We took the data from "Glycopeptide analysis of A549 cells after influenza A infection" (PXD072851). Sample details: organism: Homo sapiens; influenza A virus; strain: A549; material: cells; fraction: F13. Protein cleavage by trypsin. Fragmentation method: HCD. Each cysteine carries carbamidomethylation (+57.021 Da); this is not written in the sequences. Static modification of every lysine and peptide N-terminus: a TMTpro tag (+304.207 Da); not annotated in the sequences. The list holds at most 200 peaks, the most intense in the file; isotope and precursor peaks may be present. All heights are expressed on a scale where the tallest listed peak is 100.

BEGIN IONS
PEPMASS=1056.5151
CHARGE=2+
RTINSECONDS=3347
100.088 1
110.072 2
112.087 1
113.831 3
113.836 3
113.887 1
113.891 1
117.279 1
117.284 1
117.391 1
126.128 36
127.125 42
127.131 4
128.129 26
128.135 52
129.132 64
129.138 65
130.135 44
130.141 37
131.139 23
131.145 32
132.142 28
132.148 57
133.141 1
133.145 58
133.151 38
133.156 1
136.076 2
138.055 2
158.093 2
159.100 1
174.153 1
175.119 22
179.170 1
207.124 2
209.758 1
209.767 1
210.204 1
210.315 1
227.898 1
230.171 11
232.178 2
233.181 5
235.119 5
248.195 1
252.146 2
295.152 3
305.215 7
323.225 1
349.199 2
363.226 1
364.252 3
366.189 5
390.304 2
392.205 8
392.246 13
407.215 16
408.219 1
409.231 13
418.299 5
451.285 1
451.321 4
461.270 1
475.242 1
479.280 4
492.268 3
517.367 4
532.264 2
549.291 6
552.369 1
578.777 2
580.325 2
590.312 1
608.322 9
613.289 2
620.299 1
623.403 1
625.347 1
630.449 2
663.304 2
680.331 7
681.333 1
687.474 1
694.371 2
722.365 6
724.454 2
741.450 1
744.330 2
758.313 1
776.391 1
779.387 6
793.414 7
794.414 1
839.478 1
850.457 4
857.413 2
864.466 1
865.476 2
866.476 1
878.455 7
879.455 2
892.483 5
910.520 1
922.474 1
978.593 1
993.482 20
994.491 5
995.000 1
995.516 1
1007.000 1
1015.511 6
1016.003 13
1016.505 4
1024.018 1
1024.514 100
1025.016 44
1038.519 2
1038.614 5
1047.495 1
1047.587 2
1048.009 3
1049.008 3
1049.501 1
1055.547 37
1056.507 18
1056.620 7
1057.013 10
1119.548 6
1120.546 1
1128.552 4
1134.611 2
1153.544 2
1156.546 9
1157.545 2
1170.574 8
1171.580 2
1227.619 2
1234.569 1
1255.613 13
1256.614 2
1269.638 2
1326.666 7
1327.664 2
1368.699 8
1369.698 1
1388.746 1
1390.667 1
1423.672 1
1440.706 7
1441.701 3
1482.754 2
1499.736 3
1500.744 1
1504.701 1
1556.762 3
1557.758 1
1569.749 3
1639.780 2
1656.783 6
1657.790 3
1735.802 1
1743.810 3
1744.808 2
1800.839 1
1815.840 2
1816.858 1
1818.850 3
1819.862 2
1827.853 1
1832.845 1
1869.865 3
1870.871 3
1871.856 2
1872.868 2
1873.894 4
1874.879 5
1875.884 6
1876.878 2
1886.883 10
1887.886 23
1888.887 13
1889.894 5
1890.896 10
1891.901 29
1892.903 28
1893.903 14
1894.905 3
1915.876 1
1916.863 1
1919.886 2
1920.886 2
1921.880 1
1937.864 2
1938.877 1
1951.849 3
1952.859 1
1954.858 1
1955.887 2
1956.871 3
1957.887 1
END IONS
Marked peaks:
175.12 → y1+ +R
409.23 → y3+ +PH
613.29 → y5+ +GM[+15.9949]
744.33 → y6+ +M
857.41 → y7+ +I
1119.55 → y9+ +YV
1234.57 → y10+ +D
1390.67 → y12+ +GV
1504.70 → y13+ +N
392.25 → b1+ +S
479.28 → b2+ +S
608.32 → b3+ +E
722.37 → b4+ +N
779.39 → b5+ +G
878.46 → b6+ +V
993.48 → b7+ +D
1156.55 → b8+ +Y
1255.61 → b9+ +V
1368.70 → b10+ +I
1499.74 → b11+ +M
1556.76 → b12+ +G
1800.84 → b14+ +M[+15.9949]P
158.09 → y1-NH3+
295.15 → y2-NH3+
392.21 → y3-NH3+
492.27 → y4-CH4SO+
549.29 → y5-CH4SO+
680.33 → y6-CH4SO+
793.41 → y7-CH4SO+
892.48 → y8-CH4SO+
1055.55 → y9-CH4SO+
1170.57 → y10-CH4SO+
1269.64 → y11-CH4SO+
1326.67 → y12-CH4SO+
1440.71 → y13-CH4SO+
1569.75 → y14-CH4SO+
1656.78 → y15-CH4SO+
461.27 → b2-H2O+
590.31 → b3-H2O+
1919.89 → b15-H2O+
364.25 → a1+
451.29 → a2+
580.33 → a3+
694.37 → a4+
850.46 → a6+
1128.55 → a8+
1227.62 → a9+
1024.51 → precursor-CH4SO++
1048.01 → precursor-NH3++
110.07 → imm. H
112.09 → imm. R-NH3
136.08 → imm. Y
305.22 → intact tag
126.13 → tag reporter
127.13 → tag reporter
127.13 → tag reporter
128.13 → tag reporter
128.14 → tag reporter
129.13 → tag reporter
129.14 → tag reporter
130.14 → tag reporter
130.14 → tag reporter
131.14 → tag reporter
131.15 → tag reporter
132.14 → tag reporter
132.15 → tag reporter
133.14 → tag reporter
133.15 → tag reporter
133.15 → tag reporter
133.16 → tag reporter
681.33 → y6-CH4SO+ M+1
794.41 → y7-CH4SO+ M+1
879.46 → b6+ M+1
994.49 → b7+ M+1
1025.02 → precursor-CH4SO++ M+1
1120.55 → y9+ M+1
1157.55 → b8+ M+1
1171.58 → y10-CH4SO+ M+1
1256.61 → b9+ M+1
1327.66 → y12-CH4SO+ M+1
1369.70 → b10+ M+1
1441.70 → y13-CH4SO+ M+1
1500.74 → b11+ M+1
1557.76 → b12+ M+1
1657.79 → y15-CH4SO+ M+1
1920.89 → b15-H2O+ M+1
1921.88 → b15-H2O+ M+2
Peptide: SSENGVDYVIMGM[+15.9949]PHR (confident)
Chemical formula: C83[13C]7H143N23[15N]2O29S2; Theoretical neutral mass: 2111.0101 Da; Mass error: +2.6 ppm; Protein's organism: Homo sapiens; Measured neutral mass: 2111.016 Da